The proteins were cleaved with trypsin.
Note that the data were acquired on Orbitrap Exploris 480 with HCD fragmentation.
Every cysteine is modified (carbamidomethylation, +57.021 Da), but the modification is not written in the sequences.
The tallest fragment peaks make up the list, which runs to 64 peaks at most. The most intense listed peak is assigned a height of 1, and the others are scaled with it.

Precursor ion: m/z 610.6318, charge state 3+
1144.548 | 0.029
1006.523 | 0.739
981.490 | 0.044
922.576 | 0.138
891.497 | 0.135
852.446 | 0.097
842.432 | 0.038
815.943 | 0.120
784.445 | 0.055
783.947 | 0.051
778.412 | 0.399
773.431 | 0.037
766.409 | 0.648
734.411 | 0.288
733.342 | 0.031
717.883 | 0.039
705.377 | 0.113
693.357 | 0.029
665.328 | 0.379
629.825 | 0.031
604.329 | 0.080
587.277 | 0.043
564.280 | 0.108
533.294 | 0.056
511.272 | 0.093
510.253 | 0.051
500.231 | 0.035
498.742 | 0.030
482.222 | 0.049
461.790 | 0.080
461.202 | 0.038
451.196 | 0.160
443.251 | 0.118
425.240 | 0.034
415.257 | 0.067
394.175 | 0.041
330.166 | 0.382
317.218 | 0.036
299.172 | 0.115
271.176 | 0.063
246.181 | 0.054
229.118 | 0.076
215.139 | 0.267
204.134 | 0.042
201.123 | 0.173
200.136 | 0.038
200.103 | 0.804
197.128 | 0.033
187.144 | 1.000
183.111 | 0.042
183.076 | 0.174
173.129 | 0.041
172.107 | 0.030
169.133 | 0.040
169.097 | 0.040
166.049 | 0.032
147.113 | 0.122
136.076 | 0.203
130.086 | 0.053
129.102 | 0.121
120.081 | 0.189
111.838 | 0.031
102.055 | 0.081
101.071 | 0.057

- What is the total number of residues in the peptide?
  Peptide length = 17 residues.

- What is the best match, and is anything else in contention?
  EVSTTPAYEFTATDLGK, probability 99%

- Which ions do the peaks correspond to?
  a(1)	102.06
immonium F	120.08
y(1)-H2O	129.10
y(1)-NH3	130.09
immonium Y	136.08
y(1)	147.11
a(2)	201.12
y(2)	204.13
b(2)	229.12
y(3)	317.22
b(5)-H2O	500.23
y(5)	533.29
y(6)	604.33
y(7)	705.38
y(8)	852.45
y(9)	981.49
y(10)	1144.55
Looks chimeric with: TIDIITLGCSK, charge 2, m/z 610.83; its peaks: b(2) 215.14, b(3) 330.17, y(3) 394.18, b(4) 443.25, y(4) 451.20, y(5) 564.28, y(6) 665.33, y(7) 778.41, y(8) 891.50, y(9) 1006.52